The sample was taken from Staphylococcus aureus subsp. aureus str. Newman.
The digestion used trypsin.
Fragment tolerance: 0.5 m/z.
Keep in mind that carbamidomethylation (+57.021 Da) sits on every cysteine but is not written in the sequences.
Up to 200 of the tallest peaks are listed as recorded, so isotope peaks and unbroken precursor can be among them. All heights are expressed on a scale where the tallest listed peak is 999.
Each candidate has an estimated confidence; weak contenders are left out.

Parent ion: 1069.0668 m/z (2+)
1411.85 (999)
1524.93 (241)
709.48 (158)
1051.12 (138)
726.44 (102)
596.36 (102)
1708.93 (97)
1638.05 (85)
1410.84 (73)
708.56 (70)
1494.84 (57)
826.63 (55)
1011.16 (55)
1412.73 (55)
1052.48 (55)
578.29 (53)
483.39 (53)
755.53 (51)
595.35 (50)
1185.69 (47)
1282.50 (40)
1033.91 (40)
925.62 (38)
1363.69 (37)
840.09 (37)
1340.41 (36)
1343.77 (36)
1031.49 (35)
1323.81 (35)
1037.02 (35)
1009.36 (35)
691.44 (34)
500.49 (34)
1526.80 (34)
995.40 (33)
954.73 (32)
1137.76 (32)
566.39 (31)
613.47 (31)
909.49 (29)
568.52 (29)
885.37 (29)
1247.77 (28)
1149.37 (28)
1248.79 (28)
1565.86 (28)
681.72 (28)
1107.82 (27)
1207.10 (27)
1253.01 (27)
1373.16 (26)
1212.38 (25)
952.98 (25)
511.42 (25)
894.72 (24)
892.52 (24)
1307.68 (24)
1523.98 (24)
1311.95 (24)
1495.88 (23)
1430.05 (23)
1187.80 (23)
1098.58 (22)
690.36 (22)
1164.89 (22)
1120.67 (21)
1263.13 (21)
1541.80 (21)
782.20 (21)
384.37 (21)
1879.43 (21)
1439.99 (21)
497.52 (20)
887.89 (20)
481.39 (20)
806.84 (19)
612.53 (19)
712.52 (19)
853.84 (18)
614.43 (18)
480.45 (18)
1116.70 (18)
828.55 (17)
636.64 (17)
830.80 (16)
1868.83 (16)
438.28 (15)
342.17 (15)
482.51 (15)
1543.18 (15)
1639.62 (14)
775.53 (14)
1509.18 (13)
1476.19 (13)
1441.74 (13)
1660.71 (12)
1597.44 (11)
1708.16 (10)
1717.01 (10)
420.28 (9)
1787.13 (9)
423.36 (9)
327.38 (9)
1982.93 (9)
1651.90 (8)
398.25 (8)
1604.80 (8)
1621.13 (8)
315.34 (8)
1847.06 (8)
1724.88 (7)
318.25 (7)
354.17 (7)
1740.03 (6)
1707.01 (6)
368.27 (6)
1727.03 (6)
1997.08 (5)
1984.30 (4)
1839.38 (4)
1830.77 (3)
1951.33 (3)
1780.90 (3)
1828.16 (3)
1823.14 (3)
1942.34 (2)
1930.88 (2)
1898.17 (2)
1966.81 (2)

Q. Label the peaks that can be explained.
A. 511.42 -> y4, 755.53 -> y6, 826.63 -> y7, 925.62 -> y8, 1185.69 -> y10, 1411.85 -> y12, 1524.93 -> y13, 1638.05 -> y14, 1708.93 -> y15, 500.49 -> b6, 613.47 -> b7, 726.44 -> b8, 1311.95 -> b13, 483.39 -> b6-17, 595.35 -> b7-18, 596.36 -> b7-17, 708.56 -> b8-18, 709.48 -> b8-17, 1412.73 -> y12 iso1

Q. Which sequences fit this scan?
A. NSGGIALLPEFIVADELENK[Label:13C(6)15N(2)] (99%)